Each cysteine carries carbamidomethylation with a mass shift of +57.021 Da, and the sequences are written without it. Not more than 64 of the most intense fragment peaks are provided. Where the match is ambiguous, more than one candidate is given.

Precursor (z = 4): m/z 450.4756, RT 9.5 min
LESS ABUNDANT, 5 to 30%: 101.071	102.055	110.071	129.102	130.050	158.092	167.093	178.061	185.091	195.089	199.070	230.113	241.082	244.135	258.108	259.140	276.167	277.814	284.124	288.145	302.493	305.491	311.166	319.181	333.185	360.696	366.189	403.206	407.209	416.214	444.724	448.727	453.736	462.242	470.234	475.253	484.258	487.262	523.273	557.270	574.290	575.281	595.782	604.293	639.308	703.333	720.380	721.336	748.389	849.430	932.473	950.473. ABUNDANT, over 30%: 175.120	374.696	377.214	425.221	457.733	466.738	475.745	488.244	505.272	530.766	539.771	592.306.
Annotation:
| m/z | ion |
|---|---|
| 377.214 | y3 |
| 466.738 | b9-H2O 2+ |
| 505.272 | y4 |
| 592.306 | y5 |
| 488.244 | y4-NH3 |
| 374.696 | b7 2+ |
| 425.221 | b8 2+ |
| 175.120 | y1 |
| 475.745 | b9 2+ |
| 530.766 | b10-H2O 2+ |
| 539.771 | b10 2+ |
| 195.089 | b2 |
| 276.167 | y2 |
| 416.214 | b8-H2O 2+ |
| 102.055 | imm. E |
| 604.293 | b11 2+ |
| 748.389 | b7 |
| 101.071 | imm. Q |
| 721.336 | y6 |
| 523.273 | b5 |
| 703.333 | y6-H2O |
| 574.290 | y5-H2O |
| 487.262 | y4-H2O |
| 932.473 | b9-H2O |
| 575.281 | y5-NH3 |
| 110.071 | imm. H |
| 595.782 | b11-NH3 2+ |
| 259.140 | y2-NH3 |
| 244.135 | y4-H2O 2+ |
| 158.092 | y1-NH3 |
| 849.430 | b8 |
| 230.113 | internal-QT |
| 167.093 | a2 |
| 288.145 | y5-NH3 2+ |
| 950.473 | b9 |
| 258.108 | internal-QE |
| 366.189 | b7-NH3 2+ |
| 403.206 | b11 3+ |
| 639.308 | b12-NH3 2+ |
Rank 1: GHTRAPQTTQESQTTR (prob. 0.99)
Formula: C71H119N27O28
Matched intensity: 76%
Cleavages seen: 11 of 15
Observed mass: 1797.873 Da
Stretches of unproven order: G1-H2, T3-A5, P6-Q7

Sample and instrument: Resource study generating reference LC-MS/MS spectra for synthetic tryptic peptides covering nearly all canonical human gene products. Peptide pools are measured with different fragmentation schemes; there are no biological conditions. Sample conditions: run type: standard. Frag. method: HCD. These are synthetic peptides, not a digest.